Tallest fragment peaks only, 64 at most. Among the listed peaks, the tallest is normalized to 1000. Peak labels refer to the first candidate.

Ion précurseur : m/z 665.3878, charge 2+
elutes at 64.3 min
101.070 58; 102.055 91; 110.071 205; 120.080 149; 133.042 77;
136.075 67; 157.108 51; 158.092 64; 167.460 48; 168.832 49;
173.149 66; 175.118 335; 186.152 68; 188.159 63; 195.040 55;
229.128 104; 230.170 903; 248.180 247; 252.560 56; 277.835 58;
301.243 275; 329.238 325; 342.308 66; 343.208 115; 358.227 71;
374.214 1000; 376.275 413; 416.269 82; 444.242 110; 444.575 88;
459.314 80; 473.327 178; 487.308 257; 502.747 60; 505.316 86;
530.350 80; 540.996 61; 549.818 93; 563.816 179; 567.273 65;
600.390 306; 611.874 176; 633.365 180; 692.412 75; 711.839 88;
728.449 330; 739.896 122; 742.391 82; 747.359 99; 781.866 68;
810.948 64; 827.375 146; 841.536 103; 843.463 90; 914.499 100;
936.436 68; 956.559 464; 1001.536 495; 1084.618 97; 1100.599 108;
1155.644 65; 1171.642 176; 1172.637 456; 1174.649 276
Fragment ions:
175.12 → y1 +R
374.21 → y4 +GAA
843.46 → y8
914.50 → y9 +A
1001.54 → y10 +S
329.24 → b1 +[TMT6plex]-V
416.27 → b2 +S
487.31 → b3 +A
600.39 → b4 +I
728.45 → b5 +Q
841.54 → b6 +I
956.56 → b7 +D
1084.62 → b9 +GA
1155.64 → b10 +A
157.11 → y1-H2O
158.09 → y1-NH3
229.13 → y2-NH3
301.24 → a1
459.31 → a3
101.07 → Imm-Q
230.17 → whole tag
Interpretation: [TMT6plex]-VSAIQIDGAAR
Match confidence: very high, 99%
Error: -0.3 ppm | Matched intensity: 52% | Bond coverage: 9 of 10 | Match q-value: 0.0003 | Species: Felis catus | Observed mass: 1328.761 Da | Order not fixed by the main ion series: G8-A9

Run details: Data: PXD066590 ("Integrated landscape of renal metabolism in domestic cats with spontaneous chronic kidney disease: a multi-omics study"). Sample organism: Felis catus. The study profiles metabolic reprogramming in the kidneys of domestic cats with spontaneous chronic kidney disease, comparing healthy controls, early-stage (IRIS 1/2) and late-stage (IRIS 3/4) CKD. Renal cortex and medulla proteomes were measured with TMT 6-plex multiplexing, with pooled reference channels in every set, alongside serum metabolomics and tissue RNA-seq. Conditions of this sample: material: kidney cortex. The protein sample was treated with trypsin for digestion. The spectra were recorded on Orbitrap Fusion Lumos.